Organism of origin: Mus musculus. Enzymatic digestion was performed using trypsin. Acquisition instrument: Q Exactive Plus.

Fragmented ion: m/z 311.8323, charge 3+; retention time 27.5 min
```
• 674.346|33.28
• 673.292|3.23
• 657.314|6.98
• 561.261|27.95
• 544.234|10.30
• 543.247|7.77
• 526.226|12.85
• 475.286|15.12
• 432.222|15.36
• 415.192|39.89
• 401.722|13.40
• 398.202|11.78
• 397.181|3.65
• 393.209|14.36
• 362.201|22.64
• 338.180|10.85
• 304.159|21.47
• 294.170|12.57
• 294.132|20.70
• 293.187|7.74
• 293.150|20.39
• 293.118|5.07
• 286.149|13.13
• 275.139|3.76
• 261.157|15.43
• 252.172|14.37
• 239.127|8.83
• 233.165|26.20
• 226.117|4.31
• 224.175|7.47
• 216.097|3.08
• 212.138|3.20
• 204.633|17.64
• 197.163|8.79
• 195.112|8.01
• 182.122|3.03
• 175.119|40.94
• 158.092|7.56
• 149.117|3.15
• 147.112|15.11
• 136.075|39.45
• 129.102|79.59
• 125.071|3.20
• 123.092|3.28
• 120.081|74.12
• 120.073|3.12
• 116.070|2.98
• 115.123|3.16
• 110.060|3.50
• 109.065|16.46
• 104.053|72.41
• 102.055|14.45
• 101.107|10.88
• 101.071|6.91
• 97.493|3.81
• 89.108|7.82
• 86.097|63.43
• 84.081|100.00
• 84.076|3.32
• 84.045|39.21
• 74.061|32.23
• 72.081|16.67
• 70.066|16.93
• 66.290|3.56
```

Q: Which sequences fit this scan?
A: MKLEQER (confident)

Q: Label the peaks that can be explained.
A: 84.045 imm(E-H2O), 84.081 imm(K-NH3), 86.097 imm(L/I), 101.071 imm(Q), 101.107 imm(K), 102.055 imm(E), 104.053 imm(M), 158.092 y1-NH3, 175.119 y1, 286.149 y2-H2O, 304.159 y2, 393.209 y6-NH3²⁺, 401.722 y6²⁺, 415.192 y3-NH3, 432.222 y3, 543.247 y4-H2O, 544.234 y4-NH3, 561.261 y4, 657.314 y5-NH3, 674.346 y5

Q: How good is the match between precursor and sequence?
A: With a calculated m/z of 311.8323, the error comes to +0.1 ppm.

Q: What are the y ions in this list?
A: y1, y2, y3, y4, y5 and y6.